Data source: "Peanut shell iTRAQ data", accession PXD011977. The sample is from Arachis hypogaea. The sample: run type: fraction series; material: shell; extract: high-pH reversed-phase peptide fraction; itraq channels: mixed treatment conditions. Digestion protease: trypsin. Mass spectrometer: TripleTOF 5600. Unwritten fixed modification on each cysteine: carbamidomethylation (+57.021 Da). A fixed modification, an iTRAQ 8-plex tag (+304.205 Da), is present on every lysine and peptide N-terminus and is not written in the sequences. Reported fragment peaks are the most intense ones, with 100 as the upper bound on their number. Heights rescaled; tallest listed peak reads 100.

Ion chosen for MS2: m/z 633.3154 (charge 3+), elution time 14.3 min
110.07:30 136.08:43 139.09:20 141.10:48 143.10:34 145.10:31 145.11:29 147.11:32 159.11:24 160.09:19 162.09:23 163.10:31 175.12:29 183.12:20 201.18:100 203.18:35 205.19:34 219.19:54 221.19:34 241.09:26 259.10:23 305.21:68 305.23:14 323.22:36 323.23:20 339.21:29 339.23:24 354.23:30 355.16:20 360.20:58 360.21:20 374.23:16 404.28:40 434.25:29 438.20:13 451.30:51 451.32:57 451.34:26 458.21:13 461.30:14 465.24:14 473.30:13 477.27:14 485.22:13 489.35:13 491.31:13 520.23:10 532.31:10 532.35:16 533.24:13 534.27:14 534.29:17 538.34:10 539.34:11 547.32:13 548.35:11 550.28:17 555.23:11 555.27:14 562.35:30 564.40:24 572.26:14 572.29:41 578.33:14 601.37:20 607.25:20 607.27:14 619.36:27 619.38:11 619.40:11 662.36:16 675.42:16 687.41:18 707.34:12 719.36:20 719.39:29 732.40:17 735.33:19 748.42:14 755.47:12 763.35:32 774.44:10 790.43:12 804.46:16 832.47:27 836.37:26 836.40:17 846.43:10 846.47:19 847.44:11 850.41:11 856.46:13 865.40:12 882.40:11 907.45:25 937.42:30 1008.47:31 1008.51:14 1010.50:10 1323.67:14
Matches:
1. EIDGLESSGVSCQGR	probable
Molecular formula: C69[13C]7H128N23[15N]O30S | Protein: Adenylosuccinate synthetase, chloroplastic (PURA, A0A444ZJY2) | Residues: 144-158 | Organism: Arachis hypogaea | Neutral mass: 1896.924 Da
Ions assigned:
- y1, 175.12
- y3, 360.20
- b1, 434.25
- y4, 520.23
- y5, 607.27
- b3, 662.36
- b4, 719.39
- y7, 763.35
- b5, 832.47
- y9, 937.42